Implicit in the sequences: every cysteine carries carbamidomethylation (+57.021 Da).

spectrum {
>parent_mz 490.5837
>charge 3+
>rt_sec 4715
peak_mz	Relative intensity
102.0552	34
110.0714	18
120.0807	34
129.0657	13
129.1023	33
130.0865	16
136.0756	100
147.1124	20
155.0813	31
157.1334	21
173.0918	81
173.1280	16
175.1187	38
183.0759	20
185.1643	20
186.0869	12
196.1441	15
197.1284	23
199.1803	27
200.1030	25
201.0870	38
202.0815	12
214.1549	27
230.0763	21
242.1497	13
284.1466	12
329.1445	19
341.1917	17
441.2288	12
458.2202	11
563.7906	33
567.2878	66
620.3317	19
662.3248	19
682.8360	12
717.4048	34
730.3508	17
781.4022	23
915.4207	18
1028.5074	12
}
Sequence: AEQIIANYPEGHK
Match confidence: 0.99
Mass error: -1.2 ppm; Explained intensity: 59%; Bond coverage: 8 of 12; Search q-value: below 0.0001; Protein: NADH dehydrogenase [ubiquinone] flavoprotein 2, mitochondrial (TRIADDRAFT_24589, B3RVX4); Residues: 23-35; Observed mass: 1468.729 Da
Marked peaks: 102.0552 is imm. E; 110.0714 is imm. H; 129.1023 is y1-H2O; 130.0865 is y1-NH3; 136.0756 is imm. Y; 147.1124 is y1; 173.0918 is a2; 183.0759 is b2-H2O; 186.0869 is internal-AN; 201.0870 is b2; 214.1549 is internal-QI-CO; 242.1497 is internal-QI; 284.1466 is y5(2+); 329.1445 is b3; 341.1917 is y3; 458.2202 is y8(2+); 567.2878 is y5; 662.3248 is b12(2+); 730.3508 is y6; 915.4207 is y8; 1028.5074 is y9

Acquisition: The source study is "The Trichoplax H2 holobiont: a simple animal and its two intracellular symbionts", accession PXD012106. Sampled organism(s): Trichoplax sp. H2. Conditions of this sample: material: whole animals. The peptides come from proteins digested with trypsin. Spectra from Q Exactive, fragmentation method HCD.